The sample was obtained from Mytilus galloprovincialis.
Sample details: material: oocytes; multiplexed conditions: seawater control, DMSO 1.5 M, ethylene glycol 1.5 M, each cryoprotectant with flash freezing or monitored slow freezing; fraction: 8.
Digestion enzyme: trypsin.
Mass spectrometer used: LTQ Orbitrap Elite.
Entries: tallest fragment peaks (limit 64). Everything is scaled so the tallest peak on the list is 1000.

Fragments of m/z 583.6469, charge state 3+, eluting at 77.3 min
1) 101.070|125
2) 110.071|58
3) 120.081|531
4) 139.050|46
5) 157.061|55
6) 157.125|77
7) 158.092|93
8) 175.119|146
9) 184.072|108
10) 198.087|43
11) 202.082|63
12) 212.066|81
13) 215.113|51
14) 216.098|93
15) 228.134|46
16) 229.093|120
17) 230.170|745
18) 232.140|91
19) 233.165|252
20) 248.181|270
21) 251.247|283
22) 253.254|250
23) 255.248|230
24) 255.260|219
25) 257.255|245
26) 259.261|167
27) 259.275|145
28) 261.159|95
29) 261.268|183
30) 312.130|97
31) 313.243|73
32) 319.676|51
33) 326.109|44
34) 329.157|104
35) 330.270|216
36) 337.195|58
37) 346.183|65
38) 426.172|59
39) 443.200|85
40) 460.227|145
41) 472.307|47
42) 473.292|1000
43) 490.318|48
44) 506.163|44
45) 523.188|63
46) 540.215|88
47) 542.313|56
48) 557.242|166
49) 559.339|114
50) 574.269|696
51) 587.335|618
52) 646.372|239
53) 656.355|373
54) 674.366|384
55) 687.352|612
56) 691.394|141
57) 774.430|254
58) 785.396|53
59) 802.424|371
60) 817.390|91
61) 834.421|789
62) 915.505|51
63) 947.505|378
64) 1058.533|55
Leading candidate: K(tmt)DNSQLFINNNGR (favoured, 80%); else (tmt)-KDNSQLFINNNGR (outside chance, 15%)
Positional isomers that this scan does not fully resolve.
Protein: Ig-like domain-containing protein (MGAL_10B033035, A0A8B6EE65) | Position in protein: 257-269 | Organism: Mytilus galloprovincialis
Matched peaks under the best match:
175.119: y_1 +R
232.140: y_2 +G
346.183: y_3 +N
460.227: y_4 +N
574.269: y_5 +N
687.352: y_6 +I
834.421: y_7 +F
947.505: y_8 +L
473.292: b_2 +K(tmt)D
587.335: b_3 +N
674.366: b_4 +S
802.424: b_5 +Q
915.505: b_6 +L
158.092: y_1-NH3
215.113: y_2-NH3
329.157: y_3-NH3
443.200: y_4-NH3
557.242: y_5-NH3
817.390: y_7-NH3
1058.533: y_9-NH3
656.355: b_4-H2O
785.396: b_5-NH3
330.270: a_1
559.339: a_3
646.372: a_4
774.430: a_5
184.072: int. NS-H2O
198.087: int. SQ-H2O
202.082: int. NS
216.098: int. SQ
228.134: int. IN
229.093: int. NN
233.165: int. LF-CO
261.159: int. LF
101.070: immonium Q
120.081: immonium F
230.170: whole tag